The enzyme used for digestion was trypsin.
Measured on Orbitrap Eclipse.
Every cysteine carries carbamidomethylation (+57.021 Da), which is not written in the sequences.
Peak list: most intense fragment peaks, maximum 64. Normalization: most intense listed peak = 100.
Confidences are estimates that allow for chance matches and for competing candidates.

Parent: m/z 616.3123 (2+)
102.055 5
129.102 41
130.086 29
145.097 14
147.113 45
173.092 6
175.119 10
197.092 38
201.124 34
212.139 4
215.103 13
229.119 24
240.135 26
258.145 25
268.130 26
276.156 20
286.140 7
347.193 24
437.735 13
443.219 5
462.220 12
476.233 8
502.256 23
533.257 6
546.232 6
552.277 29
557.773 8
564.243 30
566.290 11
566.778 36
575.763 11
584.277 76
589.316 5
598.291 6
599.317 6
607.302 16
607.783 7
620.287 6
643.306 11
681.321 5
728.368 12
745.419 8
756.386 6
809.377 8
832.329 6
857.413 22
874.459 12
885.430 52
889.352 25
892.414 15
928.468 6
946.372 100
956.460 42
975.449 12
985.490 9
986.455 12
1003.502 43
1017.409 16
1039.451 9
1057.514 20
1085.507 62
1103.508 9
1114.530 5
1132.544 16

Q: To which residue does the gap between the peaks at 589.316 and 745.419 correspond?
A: gap=156.103; residue=arginine (R); residue mass=156.101

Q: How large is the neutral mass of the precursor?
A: The calculation (m/z − 1.00728) × 2 returns 1230.610 Da.

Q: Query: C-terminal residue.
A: That is lysine (K).

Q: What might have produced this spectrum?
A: VEEERIEAEK
Confidence in the match: 0.99
Alternatives: none

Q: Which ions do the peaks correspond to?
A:
- 147.113: y1
- 276.156: y2
- 347.193: y3
- 476.233: y4
- 589.316: y5
- 745.419: y6
- 874.459: y7
- 437.735: y7^2+
- 1003.502: y8
- 502.256: y8^2+
- 1132.544: y9
- 566.778: y9^2+
- 229.119: b2
- 643.306: b5
- 756.386: b6
- 885.430: b7
- 443.219: b7^2+
- 956.460: b8
- 1085.507: b9
- 129.102: y1-H2O
- 130.086: y1-NH3
- 258.145: y2-H2O
- 985.490: y8-H2O
- 1114.530: y9-H2O
- 557.773: y9-H2O^2+
- 201.124: a2
- 928.468: a8
- 1057.514: a9
- 607.302: precursor-H2O^2+
- 102.055: Imm-E

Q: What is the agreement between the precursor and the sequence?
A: Error in ppm: +0.7 (calculated m/z 616.3119).

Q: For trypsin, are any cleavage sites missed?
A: 1 missed, following R5.